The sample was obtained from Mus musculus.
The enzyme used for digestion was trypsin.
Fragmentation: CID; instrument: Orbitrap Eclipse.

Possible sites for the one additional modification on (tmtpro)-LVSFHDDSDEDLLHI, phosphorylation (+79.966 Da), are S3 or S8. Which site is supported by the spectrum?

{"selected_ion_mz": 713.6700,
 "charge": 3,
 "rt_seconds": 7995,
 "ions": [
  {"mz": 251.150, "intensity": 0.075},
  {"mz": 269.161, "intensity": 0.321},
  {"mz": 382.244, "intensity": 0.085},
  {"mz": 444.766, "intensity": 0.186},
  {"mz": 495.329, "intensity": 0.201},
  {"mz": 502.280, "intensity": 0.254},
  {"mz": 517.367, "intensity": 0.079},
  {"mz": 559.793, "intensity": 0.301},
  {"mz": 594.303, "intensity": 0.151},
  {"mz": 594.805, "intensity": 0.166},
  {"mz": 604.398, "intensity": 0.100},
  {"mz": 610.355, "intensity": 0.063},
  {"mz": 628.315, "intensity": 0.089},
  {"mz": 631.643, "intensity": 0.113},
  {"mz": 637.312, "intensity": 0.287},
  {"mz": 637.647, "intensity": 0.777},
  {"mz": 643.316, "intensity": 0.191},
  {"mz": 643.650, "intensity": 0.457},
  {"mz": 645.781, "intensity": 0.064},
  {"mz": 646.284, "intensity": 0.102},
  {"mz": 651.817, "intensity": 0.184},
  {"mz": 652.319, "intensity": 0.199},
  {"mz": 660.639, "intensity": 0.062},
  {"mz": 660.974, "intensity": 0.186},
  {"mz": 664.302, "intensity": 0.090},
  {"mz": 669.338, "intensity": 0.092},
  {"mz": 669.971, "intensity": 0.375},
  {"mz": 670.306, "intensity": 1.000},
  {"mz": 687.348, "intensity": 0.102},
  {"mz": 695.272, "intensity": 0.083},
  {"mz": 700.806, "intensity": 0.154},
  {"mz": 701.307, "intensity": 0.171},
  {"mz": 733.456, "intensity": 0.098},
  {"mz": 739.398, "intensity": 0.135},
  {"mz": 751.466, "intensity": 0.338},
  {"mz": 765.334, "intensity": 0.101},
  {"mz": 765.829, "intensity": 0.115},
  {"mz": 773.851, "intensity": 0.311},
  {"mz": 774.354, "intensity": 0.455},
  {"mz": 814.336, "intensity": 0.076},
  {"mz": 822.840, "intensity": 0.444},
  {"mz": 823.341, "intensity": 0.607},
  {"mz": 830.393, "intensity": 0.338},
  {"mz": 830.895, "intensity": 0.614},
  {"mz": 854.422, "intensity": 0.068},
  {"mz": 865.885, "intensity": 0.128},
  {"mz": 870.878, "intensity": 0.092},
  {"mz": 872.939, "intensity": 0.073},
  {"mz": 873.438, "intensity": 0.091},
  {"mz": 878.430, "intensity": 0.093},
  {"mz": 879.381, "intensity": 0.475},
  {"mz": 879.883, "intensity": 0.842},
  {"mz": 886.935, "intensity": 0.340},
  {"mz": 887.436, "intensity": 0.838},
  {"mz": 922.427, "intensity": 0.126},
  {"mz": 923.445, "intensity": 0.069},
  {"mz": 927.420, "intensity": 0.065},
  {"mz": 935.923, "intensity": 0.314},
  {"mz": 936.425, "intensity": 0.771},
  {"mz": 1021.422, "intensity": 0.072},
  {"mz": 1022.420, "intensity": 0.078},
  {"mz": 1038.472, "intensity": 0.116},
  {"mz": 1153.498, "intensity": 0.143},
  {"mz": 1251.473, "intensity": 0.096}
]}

It is S8, and not S3, that fits b6++ at 502.280, b7++ at 559.793 and b4+ at 751.466. Position of the modification: S8. Written out: (tmtpro)-LVSFHDDS(ph)DEDLLHI.

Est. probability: 0.99
Peak annotations: 269.16 [y2+], 382.24 [y3+], 495.33 [y4+], 610.36 [y5+], 739.40 [y6+], 854.42 [y7+], 1021.42 [y8+], 1251.47 [y10+], 517.37 [b2+], 604.40 [b3+], 751.47 [b4+], 444.77 [b5++], 502.28 [b6++], 559.79 [b7++], 700.81 [b9++], 765.33 [b10++], 822.84 [b11++], 879.38 [b12++], 935.92 [b13++], 251.15 [y2-H2O+], 923.45 [y8-H3PO4+], 1038.47 [y9-H3PO4+], 1153.50 [y10-H3PO4+], 645.78 [y11-H3PO4++], 733.46 [b4-H2O+], 594.30 [b8-H3PO4++], 651.82 [b9-H3PO4++], 773.85 [b11-H3PO4++], 830.39 [b12-H3PO4++], 886.94 [b13-H3PO4++], 594.81 [b8-H3PO4++ 13C], 652.32 [b9-H3PO4++ 13C], 701.31 [b9++ 13C], 765.83 [b10++ 13C], 774.35 [b11-H3PO4++ 13C], 823.34 [b11++ 13C], 830.90 [b12-H3PO4++ 13C], 879.88 [b12++ 13C], 1022.42 [y8+ 13C]